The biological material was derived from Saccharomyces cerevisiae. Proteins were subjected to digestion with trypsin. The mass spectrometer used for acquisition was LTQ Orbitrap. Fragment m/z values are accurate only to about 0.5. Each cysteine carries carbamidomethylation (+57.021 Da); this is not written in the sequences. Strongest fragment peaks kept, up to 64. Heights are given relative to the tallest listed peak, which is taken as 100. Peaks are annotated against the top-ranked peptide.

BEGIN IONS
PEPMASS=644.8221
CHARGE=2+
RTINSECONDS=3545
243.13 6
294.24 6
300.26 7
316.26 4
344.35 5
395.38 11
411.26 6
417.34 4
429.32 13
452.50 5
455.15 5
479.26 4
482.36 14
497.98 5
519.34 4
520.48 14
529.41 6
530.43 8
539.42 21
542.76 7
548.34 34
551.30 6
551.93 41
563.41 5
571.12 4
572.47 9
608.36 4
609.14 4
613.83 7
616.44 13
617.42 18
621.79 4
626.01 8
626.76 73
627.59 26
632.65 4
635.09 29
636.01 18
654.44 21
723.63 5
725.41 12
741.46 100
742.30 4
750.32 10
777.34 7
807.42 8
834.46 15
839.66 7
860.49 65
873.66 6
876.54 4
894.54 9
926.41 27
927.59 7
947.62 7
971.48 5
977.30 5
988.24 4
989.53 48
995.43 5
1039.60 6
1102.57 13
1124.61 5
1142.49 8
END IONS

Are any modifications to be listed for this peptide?
Yes, report a heavy SILAC label on K12.

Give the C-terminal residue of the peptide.
Lysine [K].

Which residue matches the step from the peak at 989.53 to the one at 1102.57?
Gap: 113.04 | Match: leucine or isoleucine (L/I) | Residue mass: 113.08

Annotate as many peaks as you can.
[(860.49, "y8"), (989.53, "y9"), (551.93, "y10^2"), (1102.57, "y10"), (616.44, "y11^2"), (429.32, "b4"), (411.26, "b4-18")]

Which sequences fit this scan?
{"GEIELSDGSTFK(+6)": "98%"}

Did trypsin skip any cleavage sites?
Zero.

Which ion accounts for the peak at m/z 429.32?
The peak at m/z 429.32 comes from b4, that is, the first 4 residues (GEIE), charge 1+.

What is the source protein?
Nucleoporin NUP192 (NUP192, P47054), residues 54 to 65.

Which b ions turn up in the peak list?
b4.